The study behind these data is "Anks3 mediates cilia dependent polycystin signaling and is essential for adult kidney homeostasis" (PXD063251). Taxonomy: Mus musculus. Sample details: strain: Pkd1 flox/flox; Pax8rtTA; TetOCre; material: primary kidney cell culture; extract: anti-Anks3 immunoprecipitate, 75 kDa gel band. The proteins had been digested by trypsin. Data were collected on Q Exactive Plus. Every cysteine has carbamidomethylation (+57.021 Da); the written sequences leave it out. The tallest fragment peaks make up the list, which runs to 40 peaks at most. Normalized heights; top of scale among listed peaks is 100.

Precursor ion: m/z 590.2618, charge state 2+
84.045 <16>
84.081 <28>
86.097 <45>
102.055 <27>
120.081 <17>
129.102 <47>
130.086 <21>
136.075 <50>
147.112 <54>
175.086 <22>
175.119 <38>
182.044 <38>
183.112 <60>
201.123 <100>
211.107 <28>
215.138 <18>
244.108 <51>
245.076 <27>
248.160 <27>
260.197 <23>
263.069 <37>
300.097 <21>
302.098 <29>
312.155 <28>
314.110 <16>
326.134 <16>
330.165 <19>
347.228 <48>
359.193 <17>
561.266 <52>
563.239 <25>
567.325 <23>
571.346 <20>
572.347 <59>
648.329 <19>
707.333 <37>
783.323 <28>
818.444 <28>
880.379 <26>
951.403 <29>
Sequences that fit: {"EVDEGAW(ox)ETK": 0.40}
Precursor neutral mass: 1178.509 Da
Ions assigned:
| m/z | ion |
|---|---|
| 201.123 | a2 |
| 147.112 | y1 |
| 561.266 | y4-H2O |
| 129.102 | y1-H2O |
| 707.333 | y6 |
| 302.098 | int DEG |
| 951.403 | y8 |
| 211.107 | b2-H2O |
| 84.081 | imm(K-NH3) |
| 102.055 | a1 |
| 248.160 | y2 |
| 130.086 | y1-NH3 |
| 359.193 | y3-H2O |
| 326.134 | b3-H2O |
| 84.045 | imm(E-H2O) |